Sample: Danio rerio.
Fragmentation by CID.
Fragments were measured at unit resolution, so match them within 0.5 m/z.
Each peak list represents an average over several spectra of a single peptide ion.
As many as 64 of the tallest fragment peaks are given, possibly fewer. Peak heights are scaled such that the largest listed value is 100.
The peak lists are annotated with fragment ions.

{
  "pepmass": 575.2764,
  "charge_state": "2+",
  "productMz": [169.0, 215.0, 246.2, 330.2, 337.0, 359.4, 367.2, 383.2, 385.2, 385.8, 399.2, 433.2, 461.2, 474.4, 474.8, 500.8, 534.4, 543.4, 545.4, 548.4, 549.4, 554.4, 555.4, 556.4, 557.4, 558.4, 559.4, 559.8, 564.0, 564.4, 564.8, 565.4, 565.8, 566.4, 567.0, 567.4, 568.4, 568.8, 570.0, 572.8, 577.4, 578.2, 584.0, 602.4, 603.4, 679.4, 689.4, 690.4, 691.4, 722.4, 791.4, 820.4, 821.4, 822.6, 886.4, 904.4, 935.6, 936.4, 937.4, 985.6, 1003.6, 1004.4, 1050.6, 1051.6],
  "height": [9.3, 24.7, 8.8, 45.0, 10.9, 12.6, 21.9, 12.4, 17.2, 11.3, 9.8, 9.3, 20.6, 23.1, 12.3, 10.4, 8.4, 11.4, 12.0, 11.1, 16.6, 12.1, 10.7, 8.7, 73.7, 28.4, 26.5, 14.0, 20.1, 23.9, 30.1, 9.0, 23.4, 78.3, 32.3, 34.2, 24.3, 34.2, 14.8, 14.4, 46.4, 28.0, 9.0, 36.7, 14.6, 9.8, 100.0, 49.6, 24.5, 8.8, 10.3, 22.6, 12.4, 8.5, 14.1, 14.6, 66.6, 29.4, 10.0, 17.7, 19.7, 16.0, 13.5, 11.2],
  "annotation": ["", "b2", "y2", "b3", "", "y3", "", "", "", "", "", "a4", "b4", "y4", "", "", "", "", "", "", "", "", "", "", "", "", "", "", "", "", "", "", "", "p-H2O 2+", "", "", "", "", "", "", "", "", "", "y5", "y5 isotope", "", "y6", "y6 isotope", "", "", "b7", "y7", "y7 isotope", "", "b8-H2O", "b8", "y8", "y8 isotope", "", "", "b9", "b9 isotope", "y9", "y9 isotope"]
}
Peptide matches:
#1 VDDMSQDIVK - 99%
Formula: C47H80N12O19S; Calculated mass: 1148.5383 Da; Explained intensity: 46%; Cleavages seen: 9 of 9; Order not fixed by the main ion series: none